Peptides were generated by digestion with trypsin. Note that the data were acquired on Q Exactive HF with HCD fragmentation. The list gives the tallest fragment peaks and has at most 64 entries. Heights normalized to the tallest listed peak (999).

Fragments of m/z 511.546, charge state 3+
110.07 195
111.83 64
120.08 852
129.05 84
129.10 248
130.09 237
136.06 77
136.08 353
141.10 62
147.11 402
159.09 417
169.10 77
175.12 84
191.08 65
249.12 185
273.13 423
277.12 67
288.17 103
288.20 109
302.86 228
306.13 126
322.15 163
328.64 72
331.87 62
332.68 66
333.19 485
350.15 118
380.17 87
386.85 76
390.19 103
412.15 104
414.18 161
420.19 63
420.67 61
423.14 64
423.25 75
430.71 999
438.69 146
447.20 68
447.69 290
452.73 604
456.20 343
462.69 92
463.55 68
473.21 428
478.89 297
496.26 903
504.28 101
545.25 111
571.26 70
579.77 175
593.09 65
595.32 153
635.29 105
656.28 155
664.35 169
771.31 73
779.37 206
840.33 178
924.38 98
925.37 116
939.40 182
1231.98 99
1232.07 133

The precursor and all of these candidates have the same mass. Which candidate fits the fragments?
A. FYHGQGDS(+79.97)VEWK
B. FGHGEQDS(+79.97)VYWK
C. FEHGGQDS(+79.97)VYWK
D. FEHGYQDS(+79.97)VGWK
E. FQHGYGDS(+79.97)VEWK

Candidate C. Matched fragment ions of the b and y series: 2 for A, 7 for B, 9 for C, 7 for D and 2 for E.

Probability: 99%
Interpreted peaks: y3 = 496.26; F immonium = 120.08; y2 = 333.19; W immonium = 159.09; y1 = 147.11; Y immonium = 136.08; prec-98(3+) = 478.89; y1-18 = 129.10; y1-17 = 130.09; y6-98 = 779.37; H immonium = 110.07; a2 = 249.12; b9-98 = 939.40; b8-98 = 840.33; y10-98(2+) = 579.77; y5-98 = 664.35; int YW-28 = 322.15; b3 = 414.18; b6 = 656.28; y4 = 595.32; int YW = 350.15; y6-98(2+) = 390.19; int HGGQ = 380.17; b7 = 771.31; b6(2+) = 328.64; b2 = 277.12; y5-98(2+) = 332.68; b8-98(2+) = 420.67